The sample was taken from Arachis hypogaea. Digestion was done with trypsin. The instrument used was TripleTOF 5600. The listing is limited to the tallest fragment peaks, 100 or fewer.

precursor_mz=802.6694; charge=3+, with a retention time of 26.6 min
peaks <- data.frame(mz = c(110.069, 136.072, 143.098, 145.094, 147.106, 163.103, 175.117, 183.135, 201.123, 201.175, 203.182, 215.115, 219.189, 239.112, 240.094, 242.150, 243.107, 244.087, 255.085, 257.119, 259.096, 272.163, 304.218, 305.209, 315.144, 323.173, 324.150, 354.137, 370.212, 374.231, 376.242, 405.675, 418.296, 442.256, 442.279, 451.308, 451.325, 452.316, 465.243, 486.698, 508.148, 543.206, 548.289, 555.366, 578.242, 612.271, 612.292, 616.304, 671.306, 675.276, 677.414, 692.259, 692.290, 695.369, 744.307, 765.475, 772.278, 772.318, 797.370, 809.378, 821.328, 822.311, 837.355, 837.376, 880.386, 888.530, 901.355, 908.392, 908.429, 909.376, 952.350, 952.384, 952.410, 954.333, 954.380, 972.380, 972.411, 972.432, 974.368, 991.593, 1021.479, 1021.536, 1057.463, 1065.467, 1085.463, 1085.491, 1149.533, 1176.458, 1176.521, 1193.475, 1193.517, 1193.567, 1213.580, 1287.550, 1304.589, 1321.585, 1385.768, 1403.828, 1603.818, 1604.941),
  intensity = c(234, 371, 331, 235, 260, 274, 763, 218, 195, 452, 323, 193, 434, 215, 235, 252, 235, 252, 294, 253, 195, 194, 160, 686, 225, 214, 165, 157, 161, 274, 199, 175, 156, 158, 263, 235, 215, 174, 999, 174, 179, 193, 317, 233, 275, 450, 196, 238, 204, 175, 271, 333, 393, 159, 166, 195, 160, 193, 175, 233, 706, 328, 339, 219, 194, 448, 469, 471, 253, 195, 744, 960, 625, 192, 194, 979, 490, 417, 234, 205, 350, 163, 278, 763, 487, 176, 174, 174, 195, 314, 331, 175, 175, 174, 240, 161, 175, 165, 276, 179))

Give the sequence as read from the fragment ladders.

The precursor m/z of 802.6694 at charge 3+ translates to a neutral mass of 2404.986 Da.

The y ladder begins at 19.018 (water plus a proton) and is read from the C-terminus:
y1 175.117: +156.099 = R
y? 578.242: +403.125 = unidentified residues
y? 692.290: +114.048 = N
y? 821.328: +129.038 = E
y? 952.350: +131.022 = M
Beyond the last y ion, up to the whole peptide (MH+): 1453.64 = unidentified residues

b series, reading in from the N-terminus, initial value a proton (1.007):
b1 465.243: +464.236 = C(+57.02) with the terminal +304.21
b2 612.271: +147.028 = M(+15.99)
b3 772.318: +160.047 = C(+57.02)
b4 901.355: +129.037 = E
b5 972.380: +71.025 = A
b6 1085.463: +113.083 = L/I

From b 1085.463, y 952.350 and the neutral mass: 369.19 = unidentified residues

From these steps alone: (+304.21)-C(+57.02)M(+15.99)C(+57.02)EAL[369.19 Da]MEN[403.125 Da]R. Each L may be isoleucine.

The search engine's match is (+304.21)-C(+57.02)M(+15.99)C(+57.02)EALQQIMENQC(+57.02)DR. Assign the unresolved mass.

Gap 369.19 -> QQI (369.201)
Gap 403.125 -> QC(+57.02)D (403.116)
Calculated mass 2405.021 Da; observed 2404.986 Da.

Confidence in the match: 99%
Peak identities: 465.243 (b1) | 972.380 (b5) | 175.117 (y1) | 952.350 (y7) | 821.328 (y6) | 1085.463 (b6) | 908.392 (b5-CH4SO) | 901.355 (b4) | 612.271 (b2) | 692.290 (y5) | 1021.479 (b6-CH4SO) | 837.355 (b4-CH4SO) | 1193.517 (y9) | 578.242 (y4) | 954.380 (b5-H2O) | 772.318 (b3) | 1176.458 (y9-NH3) | 1149.533 (b7-CH4SO) | 744.307 (a3) | 370.212 (int. LQQ) | 1321.585 (y10)